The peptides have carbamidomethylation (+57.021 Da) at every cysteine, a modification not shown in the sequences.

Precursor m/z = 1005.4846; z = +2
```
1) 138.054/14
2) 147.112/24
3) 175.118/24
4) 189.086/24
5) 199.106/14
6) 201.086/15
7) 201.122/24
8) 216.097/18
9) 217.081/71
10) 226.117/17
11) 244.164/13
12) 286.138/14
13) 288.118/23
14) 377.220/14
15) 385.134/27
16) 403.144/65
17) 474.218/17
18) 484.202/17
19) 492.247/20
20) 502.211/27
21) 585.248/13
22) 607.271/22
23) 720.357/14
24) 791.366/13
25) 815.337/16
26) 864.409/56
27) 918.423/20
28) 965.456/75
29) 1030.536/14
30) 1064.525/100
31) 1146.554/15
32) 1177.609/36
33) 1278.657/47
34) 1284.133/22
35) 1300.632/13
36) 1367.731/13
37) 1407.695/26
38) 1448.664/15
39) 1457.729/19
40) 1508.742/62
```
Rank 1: SEADVTETIVTGSLDDMVK, probability 99%
Modified residues: none
Calculated mass: 2008.9511 Da
Bonds covered: 15 of 18
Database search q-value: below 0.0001
Protein: Superkiller complex protein 8 (SKIC8, A0A671VCW6)
Protein positions: 27-45
Organism: Sparus aurata
Residues the ladder does not order: S1-E2, G12-S13, M17-V18
Peaks accounted for: y1 = 147.11, a2 = 189.09, EA internal = 201.09, VT internal = 201.12, b2 = 217.08, ADV internal = 286.14, b3 = 288.12, y3 = 377.22, b4-H2O = 385.13, b4 = 403.14, a5 = 474.22, b5-H2O = 484.20, y4 = 492.25, b5 = 502.21, b6-H2O = 585.25, y5 = 607.27, y6 = 720.36, b8-H2O = 815.34, y8 = 864.41, y9 = 965.46, y10 = 1064.53, b11 = 1146.55, y11 = 1177.61, y12 = 1278.66, y13 = 1407.70, y14 = 1508.74

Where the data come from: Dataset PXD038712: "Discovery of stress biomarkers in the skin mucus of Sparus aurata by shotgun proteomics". Species sampled: Sparus aurata. Recorded for this sample: material: skin mucus; treatment: hypoxia. The peptides result from digestion with trypsin. Instrument for these spectra: Q Exactive.